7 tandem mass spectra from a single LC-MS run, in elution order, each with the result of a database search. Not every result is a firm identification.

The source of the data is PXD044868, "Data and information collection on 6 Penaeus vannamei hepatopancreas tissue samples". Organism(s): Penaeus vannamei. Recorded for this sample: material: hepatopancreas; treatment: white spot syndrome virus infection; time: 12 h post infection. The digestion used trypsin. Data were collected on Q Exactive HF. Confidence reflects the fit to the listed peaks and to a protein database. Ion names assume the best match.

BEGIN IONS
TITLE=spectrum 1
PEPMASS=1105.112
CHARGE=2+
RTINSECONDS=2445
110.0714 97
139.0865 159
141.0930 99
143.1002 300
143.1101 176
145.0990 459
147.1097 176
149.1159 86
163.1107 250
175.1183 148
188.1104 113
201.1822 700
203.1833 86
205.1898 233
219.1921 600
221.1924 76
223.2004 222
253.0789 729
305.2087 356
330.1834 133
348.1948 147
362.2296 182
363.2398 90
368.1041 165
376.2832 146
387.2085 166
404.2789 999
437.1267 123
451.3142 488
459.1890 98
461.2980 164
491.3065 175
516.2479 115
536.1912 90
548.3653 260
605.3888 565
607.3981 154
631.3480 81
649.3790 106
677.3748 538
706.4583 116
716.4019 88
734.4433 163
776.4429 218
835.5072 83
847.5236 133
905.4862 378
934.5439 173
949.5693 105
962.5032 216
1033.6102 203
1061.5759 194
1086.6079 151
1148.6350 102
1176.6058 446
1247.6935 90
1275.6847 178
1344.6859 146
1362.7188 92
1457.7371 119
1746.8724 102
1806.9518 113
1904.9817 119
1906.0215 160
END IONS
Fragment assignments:
ion	m/z
y1	451.31
y2	548.37
y3	605.39
y5	847.52
y6	934.54
y7	1033.61
y8	1148.64
y9	1247.69
b1	404.28
b2	491.31
b4	677.37
b5	776.44
b6	905.49
b7	962.50
b8	1061.58
b9	1176.61
b10	1275.68
b11	1362.72
b11-H2O	1344.69
a1	376.28
a4	649.38
whole tag	305.21
Candidate: [iTRAQ8plex]-VSGEVEGVDVSVE[Methyl]GPK[iTRAQ8plex] [favoured, 65%]; or another sequence or form [outside chance, 35%]
Neutral mass: 2208.209 Da

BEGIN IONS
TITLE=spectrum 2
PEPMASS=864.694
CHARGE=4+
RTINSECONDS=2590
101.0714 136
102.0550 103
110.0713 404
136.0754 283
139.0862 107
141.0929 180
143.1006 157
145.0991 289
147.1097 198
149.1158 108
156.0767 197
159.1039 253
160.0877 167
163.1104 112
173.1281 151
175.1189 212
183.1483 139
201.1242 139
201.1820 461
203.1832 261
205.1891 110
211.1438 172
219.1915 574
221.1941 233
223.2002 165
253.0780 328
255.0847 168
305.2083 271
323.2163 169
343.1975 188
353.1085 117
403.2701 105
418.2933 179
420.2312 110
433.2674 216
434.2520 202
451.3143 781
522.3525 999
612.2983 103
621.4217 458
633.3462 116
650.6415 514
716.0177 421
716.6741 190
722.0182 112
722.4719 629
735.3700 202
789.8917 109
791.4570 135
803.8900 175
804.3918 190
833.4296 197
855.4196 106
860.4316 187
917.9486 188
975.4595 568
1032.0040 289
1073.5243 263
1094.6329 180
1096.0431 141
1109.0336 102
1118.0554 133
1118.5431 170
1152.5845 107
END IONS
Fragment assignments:
ion	m/z
y1	451.31
y2	522.35
y3	621.42
y4	722.47
b1	433.27
b3	633.35
b5	833.43
b11²⁺	735.37
b12²⁺	803.89
b13²⁺	860.43
b14²⁺	917.95
b14³⁺	612.30
b15²⁺	975.46
b15³⁺	650.64
b16²⁺	1032.00
b17³⁺	722.02
b18²⁺	1118.06
b17-H2O²⁺	1073.52
b18-H2O²⁺	1109.03
internal SL-CO	173.13
internal SL	201.12
imm(Q)	101.07
imm(E)	102.06
imm(H)	110.07
b12²⁺ 13C	804.39
Candidate: [iTRAQ8plex]-QAEAELAEAHDHIN[Deamidated]DITAQNGSLTVAK[iTRAQ8plex] [probable, 90%]; or [iTRAQ8plex]-QAEAELAEAHDHINDITAQN[Deamidated]GSLTVAK[iTRAQ8plex] [outside chance, 5%]
Molecular formula: C133[13C]14H239N41[15N]2O52
Share of listed intensity explained: 49%
Cleavages seen: 15 of 26
Neutral mass: 3454.747 Da

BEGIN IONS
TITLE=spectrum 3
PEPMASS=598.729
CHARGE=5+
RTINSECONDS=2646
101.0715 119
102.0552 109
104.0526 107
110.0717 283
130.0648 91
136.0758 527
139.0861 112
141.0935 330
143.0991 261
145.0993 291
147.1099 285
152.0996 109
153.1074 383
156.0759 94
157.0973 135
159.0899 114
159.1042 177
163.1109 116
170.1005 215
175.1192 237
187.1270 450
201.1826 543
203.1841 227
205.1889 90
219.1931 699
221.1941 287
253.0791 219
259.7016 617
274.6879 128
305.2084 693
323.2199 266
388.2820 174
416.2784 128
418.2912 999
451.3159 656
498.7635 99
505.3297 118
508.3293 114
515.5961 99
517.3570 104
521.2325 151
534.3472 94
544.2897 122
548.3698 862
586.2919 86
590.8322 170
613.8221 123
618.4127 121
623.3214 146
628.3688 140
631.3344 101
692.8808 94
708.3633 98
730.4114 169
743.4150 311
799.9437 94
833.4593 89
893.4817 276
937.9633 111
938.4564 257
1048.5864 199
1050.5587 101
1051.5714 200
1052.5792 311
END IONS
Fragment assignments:
ion	m/z
y1	451.32
y2	548.37
y2²⁺	274.69
y5²⁺	628.37
y6²⁺	692.88
y7²⁺	743.42
y8²⁺	799.94
b5	833.46
b6²⁺	498.76
b8-H2O²⁺	613.82
internal C[Carbamidomethyl]K[iTRAQ8plex]D	708.36
imm(E)	102.06
imm(Y)	136.08
whole tag	305.21
Candidate: [iTRAQ8plex]-KIGDDYFTFITEC[Carbamidomethyl]K[iTRAQ8plex]DPK[iTRAQ8plex] [uncertain, 55%]; or K[iTRAQ8plex]IGDDYFTFITEC[Carbamidomethyl]K[iTRAQ8plex]DPK[iTRAQ8plex] [outside chance, 35%]
Neutral mass: 2988.609 Da

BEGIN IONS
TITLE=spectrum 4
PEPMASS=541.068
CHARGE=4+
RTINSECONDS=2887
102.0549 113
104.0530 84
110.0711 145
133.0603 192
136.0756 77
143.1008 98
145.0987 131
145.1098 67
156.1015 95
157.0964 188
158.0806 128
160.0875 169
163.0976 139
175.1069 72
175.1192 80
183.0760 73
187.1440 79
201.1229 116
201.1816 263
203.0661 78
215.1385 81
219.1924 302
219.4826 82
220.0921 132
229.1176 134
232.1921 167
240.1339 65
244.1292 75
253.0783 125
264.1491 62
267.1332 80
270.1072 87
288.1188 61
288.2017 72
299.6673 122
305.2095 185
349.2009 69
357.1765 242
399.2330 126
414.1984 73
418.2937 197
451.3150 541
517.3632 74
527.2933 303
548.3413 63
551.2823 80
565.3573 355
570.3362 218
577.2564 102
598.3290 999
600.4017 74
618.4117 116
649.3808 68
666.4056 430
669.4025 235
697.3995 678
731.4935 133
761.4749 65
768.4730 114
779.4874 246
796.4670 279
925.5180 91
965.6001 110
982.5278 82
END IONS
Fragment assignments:
ion	m/z
y1	451.32
y2	565.36
y3	666.41
y4	779.49
y6	965.60
b3	399.23
b4	527.29
b4²⁺	264.15
b5	598.33
b5²⁺	299.67
b6	697.40
b6²⁺	349.20
b7	796.47
b8	925.52
b9	982.53
y3-NH3	649.38
y4-H2O	761.47
a5	570.34
a6	669.40
a7	768.47
internal TI-CO	187.14
internal IS	201.12
internal TI	215.14
internal VE	229.12
internal EGT-H2O	270.11
internal EGT	288.12
imm(E)	102.05
whole tag	305.21
Candidate: RIEQAVVEGTISVLTNK[iTRAQ8plex] [secure, 99%]
Molecular formula: C87[13C]7H165N26[15N]O30
Share of listed intensity explained: 58%
Cleavages seen: 12 of 16
Neutral mass: 2160.243 Da

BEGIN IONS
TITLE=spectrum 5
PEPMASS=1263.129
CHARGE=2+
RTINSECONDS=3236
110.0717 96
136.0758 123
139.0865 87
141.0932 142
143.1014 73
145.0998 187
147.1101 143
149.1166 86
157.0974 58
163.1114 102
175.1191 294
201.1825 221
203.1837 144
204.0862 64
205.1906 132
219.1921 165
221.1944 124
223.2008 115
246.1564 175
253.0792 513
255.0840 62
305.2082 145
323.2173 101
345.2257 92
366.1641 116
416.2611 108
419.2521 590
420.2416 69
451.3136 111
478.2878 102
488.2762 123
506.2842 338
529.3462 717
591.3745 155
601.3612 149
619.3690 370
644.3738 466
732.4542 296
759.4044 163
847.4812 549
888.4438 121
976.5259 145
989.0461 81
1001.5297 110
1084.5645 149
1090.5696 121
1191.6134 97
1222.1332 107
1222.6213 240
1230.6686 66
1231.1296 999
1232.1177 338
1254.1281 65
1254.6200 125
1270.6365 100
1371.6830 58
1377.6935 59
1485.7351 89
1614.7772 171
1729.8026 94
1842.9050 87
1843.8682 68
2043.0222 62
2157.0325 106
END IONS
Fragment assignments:
ion	m/z
y1	175.12
y2	246.16
y3	345.23
y4	416.26
y5	529.35
y6	644.37
y7	759.40
y8	888.44
y9	1001.53
b1	419.25
b2	506.28
b3	619.37
b4	732.45
b5	847.48
b6	976.53
b7	1090.57
b8	1191.61
b9	1377.69
y10-CH4SO	1084.56
y11-CH4SO	1270.64
y12-CH4SO	1371.68
y13-CH4SO	1485.74
y14-CH4SO	1614.78
y15-CH4SO	1729.80
b2-H2O	488.28
b3-H2O	601.36
a2	478.29
a3	591.37
precursor-CH4SO²⁺	1231.13
precursor-H2O²⁺	1254.13
precursor-NH3²⁺	1254.62
Candidate: [iTRAQ8plex]-NSLLDENTWM[Oxidation]LEDDLAVAR [secure, 98%]
Molecular formula: C101[13C]7H173N28[15N]O38S
Share of listed intensity explained: 62%
Cleavages seen: 18 of 18
Neutral mass: 2524.243 Da

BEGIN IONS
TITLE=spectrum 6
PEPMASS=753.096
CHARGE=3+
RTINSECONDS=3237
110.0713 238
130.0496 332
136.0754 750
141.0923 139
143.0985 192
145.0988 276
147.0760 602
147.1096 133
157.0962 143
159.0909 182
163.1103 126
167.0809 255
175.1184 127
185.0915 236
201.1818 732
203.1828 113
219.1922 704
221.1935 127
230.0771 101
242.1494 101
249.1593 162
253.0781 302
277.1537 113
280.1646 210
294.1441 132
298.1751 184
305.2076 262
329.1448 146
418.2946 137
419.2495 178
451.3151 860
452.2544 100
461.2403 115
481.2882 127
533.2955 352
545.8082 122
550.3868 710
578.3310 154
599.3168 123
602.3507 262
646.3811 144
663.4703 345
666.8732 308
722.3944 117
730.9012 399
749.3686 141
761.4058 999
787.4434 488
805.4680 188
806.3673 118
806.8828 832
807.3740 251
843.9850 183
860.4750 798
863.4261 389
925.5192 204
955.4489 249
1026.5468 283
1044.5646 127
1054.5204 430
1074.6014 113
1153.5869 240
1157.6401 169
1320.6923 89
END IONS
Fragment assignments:
ion	m/z
y1	451.32
y2	550.39
y3	663.47
b5	578.33
b8	955.45
b9	1054.52
b10	1153.59
imm(H)	110.07
Candidate: ILDHVFDDVVVDNLIVK[iTRAQ8plex] [probable, 90%]
Molecular formula: C97[13C]7H169N24[15N]O30
Share of listed intensity explained: 18%
Cleavages seen: 7 of 16
Neutral mass: 2256.266 Da

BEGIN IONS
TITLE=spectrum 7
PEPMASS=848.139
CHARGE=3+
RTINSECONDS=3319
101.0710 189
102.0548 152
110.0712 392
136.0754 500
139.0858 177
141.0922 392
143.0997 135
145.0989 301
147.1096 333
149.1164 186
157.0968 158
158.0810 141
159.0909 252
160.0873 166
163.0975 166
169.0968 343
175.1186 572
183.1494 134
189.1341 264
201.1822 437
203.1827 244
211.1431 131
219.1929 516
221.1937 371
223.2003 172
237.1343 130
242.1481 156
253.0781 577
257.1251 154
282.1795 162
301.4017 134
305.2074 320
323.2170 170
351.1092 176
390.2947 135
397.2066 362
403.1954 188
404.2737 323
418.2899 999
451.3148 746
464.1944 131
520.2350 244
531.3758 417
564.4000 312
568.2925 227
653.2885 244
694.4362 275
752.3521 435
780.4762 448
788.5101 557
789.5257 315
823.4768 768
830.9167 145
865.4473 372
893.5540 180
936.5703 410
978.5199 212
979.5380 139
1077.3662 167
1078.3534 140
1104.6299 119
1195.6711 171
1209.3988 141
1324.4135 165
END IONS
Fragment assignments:
ion	m/z
y1	451.31
y2	564.40
y4	780.48
y5	893.55
y8	1195.67
b2	237.13
b6	653.29
b7	752.35
b8	865.45
b9	978.52
y14-H2O²⁺	936.57
imm(Q)	101.07
imm(E)	102.05
imm(H)	110.07
Candidate: VHEATDVIIQQINSTISELK[iTRAQ8plex] [secure, 99%]
Molecular formula: C104[13C]7H188N29[15N]O37
Share of listed intensity explained: 24%
Cleavages seen: 10 of 19
Neutral mass: 2541.395 Da